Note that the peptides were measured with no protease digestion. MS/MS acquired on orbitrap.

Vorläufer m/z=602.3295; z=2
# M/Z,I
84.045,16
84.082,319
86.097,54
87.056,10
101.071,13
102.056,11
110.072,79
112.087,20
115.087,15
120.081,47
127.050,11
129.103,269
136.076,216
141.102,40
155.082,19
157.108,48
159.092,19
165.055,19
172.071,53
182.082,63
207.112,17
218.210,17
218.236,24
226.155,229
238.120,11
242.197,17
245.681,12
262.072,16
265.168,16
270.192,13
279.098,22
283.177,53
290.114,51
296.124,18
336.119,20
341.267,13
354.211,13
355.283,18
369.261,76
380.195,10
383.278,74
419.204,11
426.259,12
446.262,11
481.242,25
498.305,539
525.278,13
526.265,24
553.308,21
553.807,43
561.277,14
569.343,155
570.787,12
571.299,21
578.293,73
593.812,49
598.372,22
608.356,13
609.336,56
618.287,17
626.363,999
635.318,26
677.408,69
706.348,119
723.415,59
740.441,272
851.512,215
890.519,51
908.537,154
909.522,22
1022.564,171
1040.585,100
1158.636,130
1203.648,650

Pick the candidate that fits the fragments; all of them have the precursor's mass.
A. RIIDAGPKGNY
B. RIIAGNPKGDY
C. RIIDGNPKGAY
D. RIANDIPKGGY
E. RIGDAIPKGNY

Answer: A (RIIDAGPKGNY). Series b and y, matched ions: 15 for A, 4 for B, 6 for C, 5 for D and 11 for E.

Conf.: 99%
Ion assignments: 84.082 (immonium K-NH3), 86.097 (immonium L/I), 87.056 (immonium N), 112.087 (immonium R-NH3), 136.076 (immonium Y), 155.082 (int. GP), 172.071 (int. GN), 182.082 (y1), 226.155 (int. PK), 242.197 (a2), 270.192 (b2), 279.098 (y2-NH3), 283.177 (int. GPK), 296.124 (y2), 336.119 (y3-NH3), 355.283 (a3), 383.278 (b3), 426.259 (b8^2), 481.242 (y4), 498.305 (b4), 569.343 (b5), 578.293 (y5), 593.812 (prec-NH3^2), 598.372 (a6), 608.356 (b6-H2O), 609.336 (b6-NH3), 618.287 (y6-NH3), 626.363 (b6), 635.318 (y6), 706.348 (y7), 723.415 (b7), 851.512 (b8), 890.519 (b9-H2O), 908.537 (b9), 1203.648 (prec)